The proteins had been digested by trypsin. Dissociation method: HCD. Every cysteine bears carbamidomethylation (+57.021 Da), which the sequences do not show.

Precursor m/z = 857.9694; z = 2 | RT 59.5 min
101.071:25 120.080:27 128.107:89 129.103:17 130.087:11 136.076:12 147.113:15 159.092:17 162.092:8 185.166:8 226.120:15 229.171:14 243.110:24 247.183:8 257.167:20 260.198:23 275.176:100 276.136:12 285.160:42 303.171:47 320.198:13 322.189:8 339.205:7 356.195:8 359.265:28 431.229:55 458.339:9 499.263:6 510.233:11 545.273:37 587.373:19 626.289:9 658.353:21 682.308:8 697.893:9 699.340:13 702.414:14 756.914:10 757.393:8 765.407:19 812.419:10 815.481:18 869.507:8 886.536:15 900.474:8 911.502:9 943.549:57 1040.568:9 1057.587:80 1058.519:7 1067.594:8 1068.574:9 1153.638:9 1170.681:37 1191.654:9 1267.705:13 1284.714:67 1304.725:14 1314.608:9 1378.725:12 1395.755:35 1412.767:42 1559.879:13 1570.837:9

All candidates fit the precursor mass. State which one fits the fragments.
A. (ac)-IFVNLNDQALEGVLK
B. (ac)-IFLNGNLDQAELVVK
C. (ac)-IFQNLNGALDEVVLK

(ac)-IFQNLNGALDEVVLK, candidate C.

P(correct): 99%
Fragment annotation:
101.071	imm(Q)
120.080	imm(F)
128.107	a1
129.103	y1-H2O
130.087	y1-NH3
147.113	y1
243.110	QN internal
260.198	y2
275.176	a2
276.136	FQ internal
285.160	b2-H2O
303.171	b2
356.195	QNL internal
359.265	y3
431.229	b3
458.339	y4
545.273	b4
587.373	y5
658.353	b5
697.893	y13-H2O²⁺
702.414	y6
815.481	y7
869.507	y8-NH3
886.536	y8
900.474	b8
943.549	y9
1040.568	y10-NH3
1057.587	y10
1153.638	y11-NH3
1170.681	y11
1267.705	y12-NH3
1284.714	y12
1395.755	y13-NH3
1412.767	y13